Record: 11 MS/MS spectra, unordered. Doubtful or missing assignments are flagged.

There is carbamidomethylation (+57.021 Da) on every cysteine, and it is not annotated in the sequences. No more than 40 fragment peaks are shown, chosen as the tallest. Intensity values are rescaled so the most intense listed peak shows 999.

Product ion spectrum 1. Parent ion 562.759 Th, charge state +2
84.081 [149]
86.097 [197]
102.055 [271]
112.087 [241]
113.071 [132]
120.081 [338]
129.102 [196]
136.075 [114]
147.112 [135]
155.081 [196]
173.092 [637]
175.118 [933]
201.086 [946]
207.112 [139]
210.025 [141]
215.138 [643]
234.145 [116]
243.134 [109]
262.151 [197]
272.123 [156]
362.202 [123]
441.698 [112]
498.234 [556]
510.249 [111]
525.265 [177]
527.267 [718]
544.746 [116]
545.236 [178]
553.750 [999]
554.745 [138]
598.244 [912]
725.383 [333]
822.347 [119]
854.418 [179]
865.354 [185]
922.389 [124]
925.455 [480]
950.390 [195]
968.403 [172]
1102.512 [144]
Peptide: EIAFDQHSR and a sodium ion in place of a proton (+21.982 Da), position not fixed by the fragments
How sure: 90%
Peak annotations: immonium L/I at 86.097, a1 at 102.055, immonium R-NH3 at 112.087, immonium F at 120.081, y1 at 175.118, a2 at 215.138, b2 at 243.134, y2 at 262.151, y7^2+ at 441.698, y8^2+ at 498.234, y4-NH3 at 510.249, y4 at 527.267, precursor-H2O^2+ at 553.750, b5 at 598.244, y7-NH3 at 865.354, b8 at 950.390

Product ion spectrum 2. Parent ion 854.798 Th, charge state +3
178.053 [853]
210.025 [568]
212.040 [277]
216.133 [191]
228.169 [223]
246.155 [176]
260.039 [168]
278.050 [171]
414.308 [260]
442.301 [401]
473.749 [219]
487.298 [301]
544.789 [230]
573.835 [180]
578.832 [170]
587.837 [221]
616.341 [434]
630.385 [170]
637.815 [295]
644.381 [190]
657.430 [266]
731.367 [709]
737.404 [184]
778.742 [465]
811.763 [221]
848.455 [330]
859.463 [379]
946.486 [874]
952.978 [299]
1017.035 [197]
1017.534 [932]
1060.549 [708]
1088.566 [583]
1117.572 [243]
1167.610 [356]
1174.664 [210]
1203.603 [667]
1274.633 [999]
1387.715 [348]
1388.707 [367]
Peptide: not identified

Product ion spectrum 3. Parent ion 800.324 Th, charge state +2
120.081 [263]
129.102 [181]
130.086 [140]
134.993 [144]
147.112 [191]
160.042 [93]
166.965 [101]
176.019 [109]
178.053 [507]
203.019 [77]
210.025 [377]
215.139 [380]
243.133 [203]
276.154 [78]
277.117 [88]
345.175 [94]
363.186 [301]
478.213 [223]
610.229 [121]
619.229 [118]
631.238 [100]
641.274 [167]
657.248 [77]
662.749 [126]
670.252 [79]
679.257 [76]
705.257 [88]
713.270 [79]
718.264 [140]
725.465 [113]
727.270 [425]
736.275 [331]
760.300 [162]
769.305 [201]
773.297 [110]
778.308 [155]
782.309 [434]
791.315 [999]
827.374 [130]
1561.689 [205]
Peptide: ELFETDSVYDSEK plus a calcium ion in place of two protons (+37.947 Da), site not determined
How sure: 90%
Peak annotations: immonium F at 120.081, y1-H2O at 129.102, y1-NH3 at 130.086, y1 at 147.112, a2 at 215.139, b2 at 243.133, y2 at 276.154, int. FE at 277.117, y3-H2O at 345.175, y3 at 363.186, y4 at 478.213, y5 at 641.274, y11-H2O^2+ at 670.252, y11^2+ at 679.257, precursor-H2O^2+ at 791.315, y7 at 827.374

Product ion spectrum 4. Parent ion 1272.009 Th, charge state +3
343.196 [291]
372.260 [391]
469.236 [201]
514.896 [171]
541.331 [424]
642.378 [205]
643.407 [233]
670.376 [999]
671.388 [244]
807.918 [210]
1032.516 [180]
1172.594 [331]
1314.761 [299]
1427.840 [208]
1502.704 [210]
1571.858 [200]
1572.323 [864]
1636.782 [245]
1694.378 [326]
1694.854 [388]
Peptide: VVVKDEPLEEISEFLVDNDDVLDKESIVSALKPK picked at isotope +2
How sure: 35%
Lower-ranked matches: VVVKDEPLEEISEFLVDN(+0.98)DDVLDKESIVSALKPK picked at isotope +1, 25%; something unlisted, 40%
Peak annotations, assuming the first: int. VKD at 343.196, y3 at 372.260, b5 at 541.331, a6 at 642.378, y6 at 643.407, b6 at 670.376, b14^2+ at 807.918, y12 at 1314.761, y13 at 1427.840

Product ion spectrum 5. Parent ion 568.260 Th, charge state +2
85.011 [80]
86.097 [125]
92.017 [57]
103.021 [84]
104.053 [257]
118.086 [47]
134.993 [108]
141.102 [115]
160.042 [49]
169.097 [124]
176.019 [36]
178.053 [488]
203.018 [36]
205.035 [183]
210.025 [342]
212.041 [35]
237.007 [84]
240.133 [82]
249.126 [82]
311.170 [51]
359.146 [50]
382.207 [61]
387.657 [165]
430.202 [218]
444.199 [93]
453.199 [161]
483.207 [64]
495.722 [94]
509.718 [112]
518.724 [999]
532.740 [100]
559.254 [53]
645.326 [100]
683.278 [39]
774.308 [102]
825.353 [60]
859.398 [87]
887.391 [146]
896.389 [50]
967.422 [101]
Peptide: APAAAAPEGLMV, carrying a calcium ion in place of two protons (+37.947 Da) at an undetermined site
How sure: 90%
Peak annotations: immonium L/I at 86.097, immonium M at 104.053, y1 at 118.086, a2 at 141.102, b2 at 169.097, b3 at 240.133, y2 at 249.126, b4 at 311.170, b5 at 382.207, precursor-H2O^2+ at 559.254, y6 at 683.278, b9 at 774.308, y8 at 825.353, a10 at 859.398, b10 at 887.391, y9 at 896.389, y10 at 967.422

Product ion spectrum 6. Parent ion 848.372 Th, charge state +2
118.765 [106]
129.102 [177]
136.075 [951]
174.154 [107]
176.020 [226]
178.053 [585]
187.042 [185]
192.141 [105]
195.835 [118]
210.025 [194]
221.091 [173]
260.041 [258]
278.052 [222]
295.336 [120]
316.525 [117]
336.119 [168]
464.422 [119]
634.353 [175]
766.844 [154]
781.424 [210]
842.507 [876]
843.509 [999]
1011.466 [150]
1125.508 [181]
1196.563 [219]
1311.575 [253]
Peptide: YGYDANDDFGSQSKK picked at isotope +1
How sure: 99%
Modifications: none
Chemical formula: C73H103N19O28
Matched intensity: 37%
Cleavages seen: 7 of 14
Peak annotations: y1-H2O at 129.102, immonium Y at 136.075, b2 at 221.091, int. GYD at 336.119, y6 at 634.353, y7 at 781.424, y9 at 1011.466, y10 at 1125.508, y11 at 1196.563, y12 at 1311.575

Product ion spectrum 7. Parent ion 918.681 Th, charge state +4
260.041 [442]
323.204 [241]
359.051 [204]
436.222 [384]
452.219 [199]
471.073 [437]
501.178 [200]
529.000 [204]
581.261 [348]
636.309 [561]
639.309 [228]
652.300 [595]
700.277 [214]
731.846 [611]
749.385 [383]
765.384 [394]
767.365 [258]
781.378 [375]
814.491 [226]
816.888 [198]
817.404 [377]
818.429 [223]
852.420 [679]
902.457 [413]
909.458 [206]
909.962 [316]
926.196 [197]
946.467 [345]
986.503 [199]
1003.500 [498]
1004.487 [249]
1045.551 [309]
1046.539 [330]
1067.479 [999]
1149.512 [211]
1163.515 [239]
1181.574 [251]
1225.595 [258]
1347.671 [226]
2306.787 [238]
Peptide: KMSKEVEDSELADVAAVSAGNNDEIGNMIAEAM(+15.99)SK picked at isotope +2
How sure: 85%
Lower-ranked matches: something unlisted, 15%
Modifications: oxidation on M33
Chemical formula: C149H249N41O60S3
Matched intensity: 39%
Cleavages seen: 11 of 34
Peak annotations: y4 at 452.219, y5 at 581.261, y6 at 652.300, b13^2+ at 731.846, y7 at 765.384, b14^2+ at 781.378, b15^2+ at 816.888, b16^2+ at 852.420, y9-CH4SO at 946.467, y10 at 1067.479, b10 at 1163.515, b12 at 1347.671

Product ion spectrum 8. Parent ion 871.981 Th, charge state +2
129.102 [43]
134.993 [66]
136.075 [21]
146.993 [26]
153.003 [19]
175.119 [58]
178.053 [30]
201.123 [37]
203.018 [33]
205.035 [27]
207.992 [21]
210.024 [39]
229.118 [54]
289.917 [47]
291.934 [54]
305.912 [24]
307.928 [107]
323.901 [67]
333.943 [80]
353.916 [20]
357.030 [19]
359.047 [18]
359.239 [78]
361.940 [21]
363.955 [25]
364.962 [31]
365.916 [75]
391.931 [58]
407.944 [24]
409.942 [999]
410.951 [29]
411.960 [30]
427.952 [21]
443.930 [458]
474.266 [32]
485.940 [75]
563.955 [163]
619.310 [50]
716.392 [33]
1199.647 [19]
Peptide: VTN(+0.98)ARDLVGVLEDAIR picked at isotope +1
How sure: 60%
Lower-ranked matches: VTNARDLVGVLEDAIR picked at isotope +2, 15%; something unlisted, 25%
Peak annotations, assuming the first: y1 at 175.119, b2 at 201.123, y3 at 359.239, y4 at 474.266, y6 at 716.392

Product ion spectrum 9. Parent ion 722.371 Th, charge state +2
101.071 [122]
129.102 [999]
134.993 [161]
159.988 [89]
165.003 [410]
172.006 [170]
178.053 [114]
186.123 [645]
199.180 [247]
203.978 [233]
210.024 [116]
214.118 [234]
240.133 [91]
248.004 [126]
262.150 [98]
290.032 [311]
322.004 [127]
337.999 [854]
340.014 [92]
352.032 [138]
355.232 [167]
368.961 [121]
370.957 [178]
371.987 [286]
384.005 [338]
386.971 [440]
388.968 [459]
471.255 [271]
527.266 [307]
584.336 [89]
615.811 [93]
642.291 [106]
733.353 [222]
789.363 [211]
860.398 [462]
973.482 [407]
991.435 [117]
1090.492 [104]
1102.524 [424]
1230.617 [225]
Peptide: NVKEIAFDQHSR
How sure: 99%
Modifications: none
Chemical formula: C62H98N20O20
Matched intensity: 36%
Cleavages seen: 8 of 11
Peak annotations: immonium Q at 101.071, a2 at 186.123, b2 at 214.118, y2 at 262.150, b4 at 471.255, y4 at 527.266, b5 at 584.336, y10^2+ at 615.811, y5 at 642.291, y6 at 789.363, y7 at 860.398, y8 at 973.482, y9 at 1102.524, y10 at 1230.617

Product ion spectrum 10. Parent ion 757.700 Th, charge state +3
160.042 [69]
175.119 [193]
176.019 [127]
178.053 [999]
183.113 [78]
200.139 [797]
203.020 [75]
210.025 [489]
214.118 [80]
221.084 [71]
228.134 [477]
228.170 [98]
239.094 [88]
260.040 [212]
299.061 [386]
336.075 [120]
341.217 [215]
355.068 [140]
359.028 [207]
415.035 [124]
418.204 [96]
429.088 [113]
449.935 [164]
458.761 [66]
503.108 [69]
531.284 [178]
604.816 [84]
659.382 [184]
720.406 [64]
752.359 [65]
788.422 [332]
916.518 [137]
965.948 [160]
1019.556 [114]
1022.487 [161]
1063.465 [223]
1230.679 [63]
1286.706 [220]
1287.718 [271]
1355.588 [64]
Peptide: NLIEQAEQDYEKEKLNER + a sodium ion in place of a proton (+21.982 Da) (site open)
How sure: 90%
Peak annotations: y1 at 175.119, a2 at 200.139, b2 at 228.134, b3 at 341.217, y3 at 418.204, y7^2+ at 458.761, y4 at 531.284, y9^2+ at 604.816, y5 at 659.382, y6 at 788.422, y7 at 916.518, y15^2+ at 965.948, y16^2+ at 1022.487, b9 at 1063.465, b11 at 1355.588

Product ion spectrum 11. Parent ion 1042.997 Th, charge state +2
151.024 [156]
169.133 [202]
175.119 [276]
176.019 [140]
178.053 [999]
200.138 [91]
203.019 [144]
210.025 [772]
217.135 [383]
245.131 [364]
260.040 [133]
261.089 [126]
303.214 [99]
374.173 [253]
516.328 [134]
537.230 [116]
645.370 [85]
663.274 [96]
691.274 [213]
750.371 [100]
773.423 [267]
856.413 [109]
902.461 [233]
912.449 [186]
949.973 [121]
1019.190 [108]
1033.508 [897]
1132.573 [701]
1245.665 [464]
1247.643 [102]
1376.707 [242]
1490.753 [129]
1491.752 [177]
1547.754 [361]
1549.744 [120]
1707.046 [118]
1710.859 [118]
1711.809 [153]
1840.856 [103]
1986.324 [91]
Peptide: LMEYGN(+0.98)MLVMEQENVKR
How sure: 75%
Lower-ranked matches: something unlisted, 25%
Peak annotations: y1 at 175.119, a2 at 217.135, b2 at 245.131, int. ME at 261.089, y2 at 303.214, b3 at 374.173, y4 at 516.328, b4 at 537.230, y5 at 645.370, b6-H2O at 691.274, y6 at 773.423, y14^2+ at 856.413, y7 at 902.461, y8 at 1033.508, y9 at 1132.573, y10 at 1245.665, y11 at 1376.707, y12 at 1491.752, y14 at 1711.809, y15 at 1840.856

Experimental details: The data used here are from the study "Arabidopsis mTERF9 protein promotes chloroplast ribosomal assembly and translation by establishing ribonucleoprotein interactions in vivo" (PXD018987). The sample originates from Arabidopsis thaliana. Digestion: trypsin. Instrument | Q Exactive.